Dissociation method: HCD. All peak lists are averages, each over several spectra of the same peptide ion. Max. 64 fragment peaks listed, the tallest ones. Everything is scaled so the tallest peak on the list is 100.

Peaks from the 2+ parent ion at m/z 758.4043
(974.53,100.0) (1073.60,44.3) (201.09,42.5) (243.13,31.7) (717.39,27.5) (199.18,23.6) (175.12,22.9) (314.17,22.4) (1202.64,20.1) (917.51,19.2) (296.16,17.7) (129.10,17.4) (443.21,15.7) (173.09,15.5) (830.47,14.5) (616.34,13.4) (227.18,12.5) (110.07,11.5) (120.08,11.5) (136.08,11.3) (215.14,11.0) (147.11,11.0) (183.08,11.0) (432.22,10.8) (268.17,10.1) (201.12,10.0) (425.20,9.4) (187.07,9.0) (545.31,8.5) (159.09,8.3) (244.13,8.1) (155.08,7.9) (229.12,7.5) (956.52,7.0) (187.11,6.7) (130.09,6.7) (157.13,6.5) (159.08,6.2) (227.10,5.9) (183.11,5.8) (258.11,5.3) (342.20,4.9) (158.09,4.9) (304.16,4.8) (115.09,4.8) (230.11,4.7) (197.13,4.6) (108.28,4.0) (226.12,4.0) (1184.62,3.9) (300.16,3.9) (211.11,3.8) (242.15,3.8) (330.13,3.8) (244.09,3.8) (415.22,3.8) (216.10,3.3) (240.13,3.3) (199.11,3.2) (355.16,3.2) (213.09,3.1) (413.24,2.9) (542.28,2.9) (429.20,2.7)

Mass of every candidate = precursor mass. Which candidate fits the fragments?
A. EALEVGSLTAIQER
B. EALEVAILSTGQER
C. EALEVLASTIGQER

Best fit: A

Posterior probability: 99%
Peak identities: y1-NH3 = 158.09, a2 = 173.09, y1 = 175.12, b2-H2O = 183.08, internal-SL-H2O = 183.11, internal-LT-H2O = 197.13, b2 = 201.09, internal-SL = 201.12, internal-EV-H2O = 211.11, internal-LT = 215.14, internal-VGS-H2O = 226.12, internal-EV = 229.12, internal-QE-CO = 230.11, internal-IQ = 242.15, internal-LE = 243.13, internal-VGS = 244.13, internal-QE = 258.11, b3-H2O = 296.16, y2 = 304.16, b3 = 314.17, internal-LEV = 342.20, internal-ALEV = 413.24, a4 = 415.22, b4-H2O = 425.20, y3 = 432.22, b4 = 443.21, b5 = 542.28, y4 = 545.31, y5 = 616.34, y6 = 717.39, y7 = 830.47, y8 = 917.51, y9-H2O = 956.52, y9 = 974.53, y10 = 1073.60, y11-H2O = 1184.62, y11 = 1202.64